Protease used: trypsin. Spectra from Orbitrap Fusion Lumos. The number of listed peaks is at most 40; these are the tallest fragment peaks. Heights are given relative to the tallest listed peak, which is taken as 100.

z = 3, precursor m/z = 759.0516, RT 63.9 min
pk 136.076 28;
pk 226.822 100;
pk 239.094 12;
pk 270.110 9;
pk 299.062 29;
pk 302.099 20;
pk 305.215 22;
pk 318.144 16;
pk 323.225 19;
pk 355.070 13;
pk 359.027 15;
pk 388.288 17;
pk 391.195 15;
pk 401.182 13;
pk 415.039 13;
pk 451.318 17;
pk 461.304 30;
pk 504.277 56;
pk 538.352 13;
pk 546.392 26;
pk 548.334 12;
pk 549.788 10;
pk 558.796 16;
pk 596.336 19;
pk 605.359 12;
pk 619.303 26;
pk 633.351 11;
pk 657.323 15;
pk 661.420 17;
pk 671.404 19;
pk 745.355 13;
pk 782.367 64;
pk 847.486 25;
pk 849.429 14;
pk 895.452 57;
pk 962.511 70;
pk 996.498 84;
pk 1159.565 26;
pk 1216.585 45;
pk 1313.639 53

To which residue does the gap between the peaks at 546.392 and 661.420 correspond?
A residue mass of 115.027, that of aspartate (D), matches the observed gap of 115.028.

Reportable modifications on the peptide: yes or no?
Yes. On the peptide: a TMTpro tag on K2.

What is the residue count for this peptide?
Residue count: 17.

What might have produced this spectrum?
LK(tmtpro)DGEDPGYTLYDLSER
Confidence: confident, 99%

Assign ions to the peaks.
{"y(8)": 996.498, "b(6)": 962.511, "y(6)": 782.367, "y(7)": 895.452, "y(4)": 504.277, "y(11)": 1313.639, "y(10)": 1216.585, "Imm-Y": 136.076, "b(2)": 546.392, "y(9)": 1159.565, "y(5)": 619.303, "b(5)": 847.486, "tag ion": 305.215, "internal DGE": 302.099, "b(3)": 661.420, "b(8)^2": 558.796, "internal PGY": 318.144, "y(3)": 391.195, "y(11)^2": 657.323, "internal K(tmtpro)D": 548.334, "internal K(tmtpro)DG": 605.359, "b(8)-H2O^2": 549.788, "internal DPG": 270.110}

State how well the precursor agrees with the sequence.
Error -0.5 ppm vs. calculated m/z 759.0520.

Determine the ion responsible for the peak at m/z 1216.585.
Peak m/z 1216.585 -> y(10): the last 10 residues (GYTLYDLSER), charge 1+.